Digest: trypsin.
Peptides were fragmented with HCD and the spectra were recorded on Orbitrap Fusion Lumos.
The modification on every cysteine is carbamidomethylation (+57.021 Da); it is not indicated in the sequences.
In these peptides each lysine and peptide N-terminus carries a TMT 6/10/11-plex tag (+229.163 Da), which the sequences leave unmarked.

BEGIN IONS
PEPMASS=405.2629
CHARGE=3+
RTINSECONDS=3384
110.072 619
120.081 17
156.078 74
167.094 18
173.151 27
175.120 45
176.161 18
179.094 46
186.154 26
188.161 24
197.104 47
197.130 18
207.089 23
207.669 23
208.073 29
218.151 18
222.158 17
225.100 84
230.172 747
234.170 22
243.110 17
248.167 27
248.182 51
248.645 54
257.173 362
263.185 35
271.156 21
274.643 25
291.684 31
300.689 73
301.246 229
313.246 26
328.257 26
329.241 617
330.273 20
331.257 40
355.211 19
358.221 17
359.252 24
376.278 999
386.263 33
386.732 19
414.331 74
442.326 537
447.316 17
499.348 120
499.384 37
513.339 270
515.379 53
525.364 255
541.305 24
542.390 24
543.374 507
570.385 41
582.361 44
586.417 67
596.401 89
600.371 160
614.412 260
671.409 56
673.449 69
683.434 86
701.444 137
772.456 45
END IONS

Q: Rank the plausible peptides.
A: {"VITASHK": "secure"}

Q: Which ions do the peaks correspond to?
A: 110.072 -> immonium H, 197.104 -> internal SH-CO, 207.089 -> internal SH-H2O, 225.100 -> internal SH, 230.172 -> tag ion, 257.173 -> y2++, 291.684 -> y3-H2O++, 300.689 -> y3++, 301.246 -> a1, 329.241 -> b1, 359.252 -> y1-NH3, 376.278 -> y1, 386.732 -> y5++, 414.331 -> a2, 442.326 -> b2, 513.339 -> y2, 515.379 -> a3, 525.364 -> b3-H2O, 543.374 -> b3, 582.361 -> y3-H2O, 586.417 -> a4, 596.401 -> b4-H2O, 600.371 -> y3, 614.412 -> b4, 671.409 -> y4, 673.449 -> a5, 683.434 -> b5-H2O, 701.444 -> b5, 772.456 -> y5